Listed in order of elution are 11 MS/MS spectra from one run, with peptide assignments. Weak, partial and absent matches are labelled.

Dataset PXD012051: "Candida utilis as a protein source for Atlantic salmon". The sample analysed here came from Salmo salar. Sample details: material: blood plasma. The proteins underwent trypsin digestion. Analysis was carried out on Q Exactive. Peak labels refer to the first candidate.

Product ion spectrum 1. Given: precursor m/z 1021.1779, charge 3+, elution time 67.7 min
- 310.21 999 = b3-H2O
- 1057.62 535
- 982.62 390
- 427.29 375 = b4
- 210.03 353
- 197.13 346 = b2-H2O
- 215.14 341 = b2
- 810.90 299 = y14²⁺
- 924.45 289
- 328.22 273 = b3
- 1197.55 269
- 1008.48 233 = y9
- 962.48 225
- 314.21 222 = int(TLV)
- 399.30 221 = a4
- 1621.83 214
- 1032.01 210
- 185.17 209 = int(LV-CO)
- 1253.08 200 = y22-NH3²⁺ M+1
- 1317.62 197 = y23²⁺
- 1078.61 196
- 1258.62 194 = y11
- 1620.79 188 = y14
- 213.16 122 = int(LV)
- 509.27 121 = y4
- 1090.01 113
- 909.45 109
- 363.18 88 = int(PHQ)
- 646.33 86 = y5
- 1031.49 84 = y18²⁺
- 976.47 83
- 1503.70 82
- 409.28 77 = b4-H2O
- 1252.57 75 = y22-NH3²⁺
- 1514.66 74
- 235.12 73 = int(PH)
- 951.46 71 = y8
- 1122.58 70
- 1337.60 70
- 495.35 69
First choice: LTLVLQTDDTNPEPHQHLGFSAHYQAK isolated at M+1 (0.90)
Explained intensity: 60%
Backbone bonds with an ion: 10 of 26
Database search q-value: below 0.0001
Observed mass: 3060.512 Da (M+1 peak)
Order not fixed by the main ion series: L1-T2, L5-D9, T10-E13, P14-Q16, H17-L18, F20-A22, Y24-K27

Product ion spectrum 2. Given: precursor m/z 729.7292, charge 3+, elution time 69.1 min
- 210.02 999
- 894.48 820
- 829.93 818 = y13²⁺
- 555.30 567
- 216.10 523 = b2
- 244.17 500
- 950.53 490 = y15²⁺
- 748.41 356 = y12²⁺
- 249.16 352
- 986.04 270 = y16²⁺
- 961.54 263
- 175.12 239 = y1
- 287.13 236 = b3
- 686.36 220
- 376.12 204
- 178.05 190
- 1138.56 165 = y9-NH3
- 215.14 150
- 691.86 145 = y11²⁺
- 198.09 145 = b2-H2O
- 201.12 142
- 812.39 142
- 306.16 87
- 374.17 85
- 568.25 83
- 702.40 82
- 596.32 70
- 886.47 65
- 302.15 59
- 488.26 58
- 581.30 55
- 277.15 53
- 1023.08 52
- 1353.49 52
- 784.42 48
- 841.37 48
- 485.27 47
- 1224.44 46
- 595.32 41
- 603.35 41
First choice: NTAIKYINIGYQRELAYR isolated at M+1 (0.90)
Explained intensity: 38%
Backbone bonds with an ion: 6 of 17
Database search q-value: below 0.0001
Observed mass: 2186.166 Da (M+1 peak)
Order not fixed by the main ion series: N1-T2, I4-K5, N8-Y17

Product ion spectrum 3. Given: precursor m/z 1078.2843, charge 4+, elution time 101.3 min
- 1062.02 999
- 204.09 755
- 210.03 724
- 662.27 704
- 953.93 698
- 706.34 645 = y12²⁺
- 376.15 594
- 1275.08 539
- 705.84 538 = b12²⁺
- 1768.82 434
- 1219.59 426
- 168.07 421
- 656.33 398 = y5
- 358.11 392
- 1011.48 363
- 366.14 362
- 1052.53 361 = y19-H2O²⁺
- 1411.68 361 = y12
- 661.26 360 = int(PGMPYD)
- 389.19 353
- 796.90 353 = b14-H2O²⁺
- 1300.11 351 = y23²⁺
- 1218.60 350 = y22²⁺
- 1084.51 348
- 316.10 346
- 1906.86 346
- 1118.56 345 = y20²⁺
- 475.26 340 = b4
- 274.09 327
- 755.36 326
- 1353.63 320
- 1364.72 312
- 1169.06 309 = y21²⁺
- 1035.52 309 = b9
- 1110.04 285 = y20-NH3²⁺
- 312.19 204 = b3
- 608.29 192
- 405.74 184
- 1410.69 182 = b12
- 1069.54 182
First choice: TPLYFKPGMPYDISVYVTNPDDSPAKDIDVEALHKDEK isolated at M+2 (0.90)
Explained intensity: 35%
Backbone bonds with an ion: 10 of 37
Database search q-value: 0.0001
Organism: Salmo salar
Observed mass: 4309.108 Da (M+2 peak)
Order not fixed by the main ion series: T1-L3, F5-M9, P10-D12, I13-V15, N19-K26, D27-L33, H34-K38

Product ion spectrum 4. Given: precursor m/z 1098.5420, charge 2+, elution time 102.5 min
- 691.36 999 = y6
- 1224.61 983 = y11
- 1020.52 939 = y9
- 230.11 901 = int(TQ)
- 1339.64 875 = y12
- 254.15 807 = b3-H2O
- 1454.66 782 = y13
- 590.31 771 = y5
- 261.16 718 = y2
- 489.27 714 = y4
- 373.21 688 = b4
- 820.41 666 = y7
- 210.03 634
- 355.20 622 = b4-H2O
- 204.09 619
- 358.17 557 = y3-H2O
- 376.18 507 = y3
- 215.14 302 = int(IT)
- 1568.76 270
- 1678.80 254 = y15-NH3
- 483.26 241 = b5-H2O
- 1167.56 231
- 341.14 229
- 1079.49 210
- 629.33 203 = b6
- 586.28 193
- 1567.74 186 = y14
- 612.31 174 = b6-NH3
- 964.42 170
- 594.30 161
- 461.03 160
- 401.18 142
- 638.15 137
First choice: ASITQQLDN(deam)GFSLETTLDNK (0.99)
Explained intensity: 80%
Backbone bonds with an ion: 12 of 19
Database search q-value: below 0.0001
Organism: Salmo salar
Observed mass: 2195.069 Da
Order not fixed by the main ion series: A1-T4, G10-F11, S12-L13, N19-K20

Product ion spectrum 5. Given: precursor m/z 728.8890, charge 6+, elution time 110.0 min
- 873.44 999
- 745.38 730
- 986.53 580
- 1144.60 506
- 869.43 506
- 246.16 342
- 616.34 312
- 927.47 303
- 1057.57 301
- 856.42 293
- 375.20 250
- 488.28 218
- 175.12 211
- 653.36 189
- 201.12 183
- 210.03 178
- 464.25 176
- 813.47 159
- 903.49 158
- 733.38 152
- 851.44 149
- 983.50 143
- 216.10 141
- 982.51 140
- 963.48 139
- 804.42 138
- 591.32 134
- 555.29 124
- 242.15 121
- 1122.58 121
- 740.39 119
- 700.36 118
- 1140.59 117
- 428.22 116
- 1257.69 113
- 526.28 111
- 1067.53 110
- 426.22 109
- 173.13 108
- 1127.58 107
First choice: unidentified
Observed mass: 4367.290 Da

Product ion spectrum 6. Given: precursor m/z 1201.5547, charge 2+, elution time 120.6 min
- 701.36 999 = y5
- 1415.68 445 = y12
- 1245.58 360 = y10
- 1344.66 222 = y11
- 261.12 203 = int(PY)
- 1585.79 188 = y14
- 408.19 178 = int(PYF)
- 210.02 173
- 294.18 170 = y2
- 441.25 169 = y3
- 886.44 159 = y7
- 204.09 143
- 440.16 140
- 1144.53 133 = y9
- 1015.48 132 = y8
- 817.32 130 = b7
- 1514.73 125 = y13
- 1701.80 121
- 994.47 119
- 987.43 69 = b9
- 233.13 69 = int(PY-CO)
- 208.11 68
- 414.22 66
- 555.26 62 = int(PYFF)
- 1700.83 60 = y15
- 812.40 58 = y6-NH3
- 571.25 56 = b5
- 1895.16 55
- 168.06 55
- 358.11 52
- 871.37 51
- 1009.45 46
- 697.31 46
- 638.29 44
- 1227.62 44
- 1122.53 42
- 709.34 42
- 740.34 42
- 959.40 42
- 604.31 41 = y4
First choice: C(pyrocam)KGLEMDAVAVTEEGQPYFFK (0.70); another sequence or form (0.30)
Observed mass: 2401.095 Da

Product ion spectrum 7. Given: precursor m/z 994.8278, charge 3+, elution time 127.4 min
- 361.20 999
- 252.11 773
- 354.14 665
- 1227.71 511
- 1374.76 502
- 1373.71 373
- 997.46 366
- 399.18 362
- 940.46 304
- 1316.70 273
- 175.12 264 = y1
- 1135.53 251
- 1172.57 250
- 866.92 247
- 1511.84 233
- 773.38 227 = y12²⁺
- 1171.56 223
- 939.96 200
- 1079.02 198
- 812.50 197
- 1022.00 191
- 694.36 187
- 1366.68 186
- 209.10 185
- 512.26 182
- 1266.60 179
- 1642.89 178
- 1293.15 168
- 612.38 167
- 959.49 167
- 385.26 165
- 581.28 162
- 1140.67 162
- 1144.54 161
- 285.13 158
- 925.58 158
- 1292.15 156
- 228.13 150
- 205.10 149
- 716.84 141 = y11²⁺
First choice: RNAYSAELTISMVIWNYMKEAYATR isolated at M+1 (0.50); another sequence or form (0.50)
Observed mass: 2981.462 Da (M+1 peak)

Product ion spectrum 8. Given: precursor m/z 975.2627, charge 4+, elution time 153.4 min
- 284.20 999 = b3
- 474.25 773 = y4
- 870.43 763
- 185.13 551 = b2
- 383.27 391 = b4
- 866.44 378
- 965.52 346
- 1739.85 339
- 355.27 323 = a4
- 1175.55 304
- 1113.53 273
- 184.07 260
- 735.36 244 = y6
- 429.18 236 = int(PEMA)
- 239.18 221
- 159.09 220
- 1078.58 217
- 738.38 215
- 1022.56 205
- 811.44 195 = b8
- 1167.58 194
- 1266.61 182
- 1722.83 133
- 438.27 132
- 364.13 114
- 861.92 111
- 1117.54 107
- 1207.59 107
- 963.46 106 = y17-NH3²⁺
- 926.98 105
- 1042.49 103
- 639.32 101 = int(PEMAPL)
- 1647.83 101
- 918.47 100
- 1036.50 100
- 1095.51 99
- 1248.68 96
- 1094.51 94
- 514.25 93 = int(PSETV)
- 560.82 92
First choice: LAVVPEMAPLLQVLVYSMLPSETVIAYSM(ox)NFPTEK isolated at M+1 (0.30); LAVVPEMAPLLQVLVYSM(ox)LPSETVIAYSMNFPTEK isolated at M+1 (0.25); another sequence or form (0.45)
Observed mass: 3897.022 Da (M+1 peak)

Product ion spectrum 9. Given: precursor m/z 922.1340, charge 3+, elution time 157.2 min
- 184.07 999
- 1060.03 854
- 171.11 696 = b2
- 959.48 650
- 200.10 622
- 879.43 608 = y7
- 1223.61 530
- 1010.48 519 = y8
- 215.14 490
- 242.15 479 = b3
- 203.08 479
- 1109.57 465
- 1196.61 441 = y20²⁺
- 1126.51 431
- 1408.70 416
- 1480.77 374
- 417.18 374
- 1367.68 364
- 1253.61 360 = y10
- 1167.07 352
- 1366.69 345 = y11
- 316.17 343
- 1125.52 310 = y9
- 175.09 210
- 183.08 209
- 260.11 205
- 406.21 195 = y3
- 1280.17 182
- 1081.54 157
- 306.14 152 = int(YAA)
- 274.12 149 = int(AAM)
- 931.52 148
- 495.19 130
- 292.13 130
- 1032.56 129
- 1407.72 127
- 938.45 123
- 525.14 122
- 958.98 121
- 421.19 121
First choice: GIAQYAAMYAEILLKDMPTQFMQK isolated at M+3 (0.90)
Explained intensity: 30%
Backbone bonds with an ion: 9 of 23
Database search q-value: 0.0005
Organism: Salmo salar
Observed mass: 2763.380 Da (M+3 peak)
Order not fixed by the main ion series: G1-I2, Y5-L13, P18-F21, M22-K24

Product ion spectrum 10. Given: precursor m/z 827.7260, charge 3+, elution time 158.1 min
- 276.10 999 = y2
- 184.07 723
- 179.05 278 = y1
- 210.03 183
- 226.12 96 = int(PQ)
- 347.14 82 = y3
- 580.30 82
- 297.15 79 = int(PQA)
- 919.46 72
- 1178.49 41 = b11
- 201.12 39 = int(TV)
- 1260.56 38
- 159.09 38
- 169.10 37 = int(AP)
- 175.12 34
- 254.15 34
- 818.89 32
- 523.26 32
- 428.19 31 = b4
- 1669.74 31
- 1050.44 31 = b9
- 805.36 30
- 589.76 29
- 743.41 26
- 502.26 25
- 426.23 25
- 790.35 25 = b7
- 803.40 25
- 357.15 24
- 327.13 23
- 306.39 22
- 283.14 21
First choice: MPQASFQEMAGMVDKIVATVAPC(cam) (0.90)
Explained intensity: 53%
Backbone bonds with an ion: 7 of 22
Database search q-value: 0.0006
Organism: Salmo salar
Observed mass: 2480.156 Da
Order not fixed by the main ion series: M1-A4, S5-Q7, E8-M9, A10-G11, M12-V20

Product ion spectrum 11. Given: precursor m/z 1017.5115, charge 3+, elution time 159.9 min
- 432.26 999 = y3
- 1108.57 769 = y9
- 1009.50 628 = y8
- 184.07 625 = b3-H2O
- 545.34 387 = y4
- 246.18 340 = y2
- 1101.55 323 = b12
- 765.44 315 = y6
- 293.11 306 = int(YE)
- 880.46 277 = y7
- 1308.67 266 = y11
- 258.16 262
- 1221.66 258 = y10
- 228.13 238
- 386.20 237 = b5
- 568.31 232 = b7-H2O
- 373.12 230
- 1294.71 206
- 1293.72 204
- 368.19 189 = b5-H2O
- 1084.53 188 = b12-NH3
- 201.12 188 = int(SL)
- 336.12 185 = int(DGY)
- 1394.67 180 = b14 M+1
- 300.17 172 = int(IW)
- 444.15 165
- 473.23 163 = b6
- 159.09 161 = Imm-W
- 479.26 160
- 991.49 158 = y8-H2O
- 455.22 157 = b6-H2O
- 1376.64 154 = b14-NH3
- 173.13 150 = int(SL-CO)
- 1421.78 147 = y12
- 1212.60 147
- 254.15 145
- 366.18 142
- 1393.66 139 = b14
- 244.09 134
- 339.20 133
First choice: GGSLASITNSNVYEYALSLVEDGYIWVK isolated at M+2 (0.99)
Explained intensity: 79%
Backbone bonds with an ion: 14 of 27
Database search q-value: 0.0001
Organism: Salmo salar
Observed mass: 3049.513 Da (M+2 peak)
Order not fixed by the main ion series: G1-A5, I7-V12, Y13-E14, Y15-A16, G23-Y24, V27-K28